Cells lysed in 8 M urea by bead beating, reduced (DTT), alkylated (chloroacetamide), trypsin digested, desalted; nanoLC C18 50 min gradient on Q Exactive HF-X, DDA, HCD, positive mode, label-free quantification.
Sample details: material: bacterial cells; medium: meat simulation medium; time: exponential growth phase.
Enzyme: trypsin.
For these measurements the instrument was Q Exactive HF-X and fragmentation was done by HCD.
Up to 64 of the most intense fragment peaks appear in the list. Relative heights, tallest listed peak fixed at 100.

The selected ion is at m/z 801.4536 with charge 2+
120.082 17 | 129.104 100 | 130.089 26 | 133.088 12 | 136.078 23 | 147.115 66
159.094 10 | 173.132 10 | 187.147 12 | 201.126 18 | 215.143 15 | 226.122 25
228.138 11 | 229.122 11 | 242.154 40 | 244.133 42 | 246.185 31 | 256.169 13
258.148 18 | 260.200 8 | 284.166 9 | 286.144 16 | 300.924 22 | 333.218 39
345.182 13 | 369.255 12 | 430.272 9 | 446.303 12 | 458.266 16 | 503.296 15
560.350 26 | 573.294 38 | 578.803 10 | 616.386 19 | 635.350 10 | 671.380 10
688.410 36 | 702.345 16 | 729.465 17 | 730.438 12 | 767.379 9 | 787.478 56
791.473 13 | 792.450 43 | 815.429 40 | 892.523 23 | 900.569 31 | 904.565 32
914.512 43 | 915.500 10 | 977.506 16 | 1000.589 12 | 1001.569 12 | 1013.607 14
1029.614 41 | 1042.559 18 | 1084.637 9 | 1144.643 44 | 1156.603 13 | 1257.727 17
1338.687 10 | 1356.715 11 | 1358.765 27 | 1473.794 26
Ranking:
#1 KDTLN(+0.98)EIVQNLSVK, 99%
Molecular formula: C69H120N18O25
Precursor mass error: +15.9 ppm
Matched intensity: 71%
Bond coverage: 13 of 13
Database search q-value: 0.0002
Neutral mass: 1600.893 Da
Order not fixed by the main ion series: none
Annotation: y1 at 147.12; y2 at 246.19; y3 at 333.22; y4 at 446.30; y5 at 560.35; y6 at 688.41; y7 at 787.48; y8 at 900.57; y9 at 1029.61; y10 at 1144.64; y11 at 1257.73; y12 at 1358.77; y13 at 1473.79; b2 at 244.13; b3 at 345.18; b4 at 458.27; b5 at 573.29; b6 at 702.35; b7 at 815.43; b8 at 914.51; b9 at 1042.56; b10 at 1156.60; b10^2 at 578.80; b11^2 at 635.35; b12 at 1356.72; y1-H2O at 129.10; y1-NH3 at 130.09; y6-NH3 at 671.38; b2-H2O at 226.12; b12-H2O at 1338.69; a4 at 430.27; prec-H2O^2 at 792.45; internal-LS-CO at 173.13; internal-TL-CO at 187.15; internal-LS at 201.13; internal-TL at 215.14; internal-VQ at 228.14; internal-LN(+0.98) at 229.12